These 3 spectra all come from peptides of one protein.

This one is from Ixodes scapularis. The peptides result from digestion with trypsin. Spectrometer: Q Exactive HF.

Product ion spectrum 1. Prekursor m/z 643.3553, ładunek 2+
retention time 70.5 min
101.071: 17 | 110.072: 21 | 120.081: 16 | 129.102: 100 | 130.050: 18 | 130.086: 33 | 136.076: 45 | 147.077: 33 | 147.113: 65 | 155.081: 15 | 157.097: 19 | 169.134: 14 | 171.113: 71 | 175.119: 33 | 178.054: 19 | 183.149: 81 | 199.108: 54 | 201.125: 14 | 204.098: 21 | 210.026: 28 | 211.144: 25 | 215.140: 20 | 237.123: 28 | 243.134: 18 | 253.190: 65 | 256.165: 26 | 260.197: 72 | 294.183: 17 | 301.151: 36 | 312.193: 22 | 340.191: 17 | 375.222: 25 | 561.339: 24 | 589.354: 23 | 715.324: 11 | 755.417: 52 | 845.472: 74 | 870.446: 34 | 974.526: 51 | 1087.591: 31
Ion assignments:
mz,ion
101.07,immonium Q
129.10,y1-H2O
130.09,y1-NH3
147.11,y1
171.11,a2
199.11,b2
260.20,y2
294.18,b3-H2O
301.15,internal-AQT
312.19,b3
375.22,y3
589.35,y5
845.47,y8
974.53,y9
1087.59,y10
Interpretation: TPIEGAQTIDIK - confident, 99%

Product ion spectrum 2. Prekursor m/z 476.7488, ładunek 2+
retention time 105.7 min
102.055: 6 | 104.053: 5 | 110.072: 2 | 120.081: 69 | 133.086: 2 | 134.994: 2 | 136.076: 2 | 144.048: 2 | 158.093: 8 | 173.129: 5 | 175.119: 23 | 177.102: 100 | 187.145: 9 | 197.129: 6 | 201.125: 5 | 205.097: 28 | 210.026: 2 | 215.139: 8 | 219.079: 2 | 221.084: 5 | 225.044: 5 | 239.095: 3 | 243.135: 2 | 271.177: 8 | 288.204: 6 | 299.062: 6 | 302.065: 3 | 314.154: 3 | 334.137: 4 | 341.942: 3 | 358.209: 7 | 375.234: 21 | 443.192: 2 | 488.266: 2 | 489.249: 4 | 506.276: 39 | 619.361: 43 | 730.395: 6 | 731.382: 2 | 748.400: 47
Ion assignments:
mz,ion
102.06,immonium E
104.05,immonium M
120.08,immonium F
158.09,y1-NH3
173.13,internal-SL-CO
175.12,y1
177.10,a2
201.13,internal-SL
205.10,b2
215.14,internal-EL-CO
219.08,internal-MS
243.14,internal-EL
271.18,y2-NH3
288.20,y2
334.14,b3
358.21,y3-NH3
375.23,y3
488.27,y4-H2O
489.25,y4-NH3
506.28,y4
619.36,y5
730.40,y6-H2O
731.38,y6-NH3
748.40,y6
Interpretation: GFELMSLR - confident, 99%

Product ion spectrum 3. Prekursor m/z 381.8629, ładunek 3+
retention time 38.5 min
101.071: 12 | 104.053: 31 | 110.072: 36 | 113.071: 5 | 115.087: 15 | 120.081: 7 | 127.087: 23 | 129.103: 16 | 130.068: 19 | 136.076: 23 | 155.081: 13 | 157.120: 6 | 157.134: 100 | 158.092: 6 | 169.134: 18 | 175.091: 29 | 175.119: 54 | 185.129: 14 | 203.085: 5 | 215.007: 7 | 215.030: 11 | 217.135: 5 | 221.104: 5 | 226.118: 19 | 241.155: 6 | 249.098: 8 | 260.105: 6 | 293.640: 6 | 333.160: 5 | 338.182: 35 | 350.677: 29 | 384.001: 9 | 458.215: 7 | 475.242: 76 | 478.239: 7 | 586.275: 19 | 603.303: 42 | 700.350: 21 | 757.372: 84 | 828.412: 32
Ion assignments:
mz,ion
101.07,immonium Q
104.05,immonium M
110.07,immonium H
127.09,internal-GP-CO
136.08,immonium Y
155.08,internal-GP
157.13,a2
158.09,y1-NH3
175.09,internal-MA-CO
175.12,y1
185.13,b2
203.09,internal-MA
226.12,internal-PQ
260.11,internal-MAG
293.64,y4-NH3++
338.18,y2
350.68,y5++
458.22,y3-NH3
475.24,y3
586.28,y4-NH3
603.30,y4
700.35,y5
757.37,y6
828.41,y7
Interpretation: ALMAGPQHYR - confident, 99%

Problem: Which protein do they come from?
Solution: Uncharacterized protein (IscW_ISCW009032, B7Q381).